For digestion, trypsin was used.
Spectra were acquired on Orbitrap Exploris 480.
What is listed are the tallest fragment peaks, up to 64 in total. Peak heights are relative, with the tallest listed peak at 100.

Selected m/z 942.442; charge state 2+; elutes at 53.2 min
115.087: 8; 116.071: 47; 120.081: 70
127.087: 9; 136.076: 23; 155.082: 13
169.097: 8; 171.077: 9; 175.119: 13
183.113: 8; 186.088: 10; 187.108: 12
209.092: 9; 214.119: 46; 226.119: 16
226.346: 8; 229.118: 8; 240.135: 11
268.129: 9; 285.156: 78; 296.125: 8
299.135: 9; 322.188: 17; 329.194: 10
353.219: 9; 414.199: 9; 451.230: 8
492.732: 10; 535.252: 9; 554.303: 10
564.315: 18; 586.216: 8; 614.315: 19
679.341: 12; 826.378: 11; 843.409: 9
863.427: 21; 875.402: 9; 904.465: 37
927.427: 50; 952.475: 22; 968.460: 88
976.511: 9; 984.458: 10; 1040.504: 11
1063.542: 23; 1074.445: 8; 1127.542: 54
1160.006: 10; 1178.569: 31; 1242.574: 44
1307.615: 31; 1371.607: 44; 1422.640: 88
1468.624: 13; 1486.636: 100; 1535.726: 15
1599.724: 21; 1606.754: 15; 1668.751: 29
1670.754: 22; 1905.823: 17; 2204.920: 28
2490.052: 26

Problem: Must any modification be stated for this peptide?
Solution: Yes, specifically oxidation on M11.

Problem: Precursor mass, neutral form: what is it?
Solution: It comes to 1882.869 Da, via (m/z − 1.00728) × 2.

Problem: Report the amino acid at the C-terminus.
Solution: Arginine (R)

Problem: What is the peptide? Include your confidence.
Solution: VNALDEDSLTM[Oxidation]DLEFR
Match probability: 99%

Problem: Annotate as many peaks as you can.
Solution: 120.081 (imm. F), 175.119 (y1), 186.088 (int(NA)), 214.119 (b2), 229.118 (int(LD)), 268.129 (b3-NH3), 285.156 (b3), 322.188 (y2), 414.199 (int(NALD)), 451.230 (y3), 564.315 (y4), 679.341 (y5), 826.378 (y6), 863.427 (y7-CH4SO), 927.427 (y7), 976.511 (y8-CH4SO), 1040.504 (y8), 1063.542 (y9-CH4SO), 1127.542 (y9), 1178.569 (y10-CH4SO), 1242.574 (y10), 1307.615 (y11-CH4SO), 1371.607 (y11), 1422.640 (y12-CH4SO), 1468.624 (y12-H2O), 1486.636 (y12), 1535.726 (y13-CH4SO), 1599.724 (y13), 1606.754 (y14-CH4SO), 1670.754 (y14)

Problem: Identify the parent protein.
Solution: Secreted phosphoprotein 24 (SPP2, A0A8C6FPC4, Moschus moschiferus), residues 69 to 84.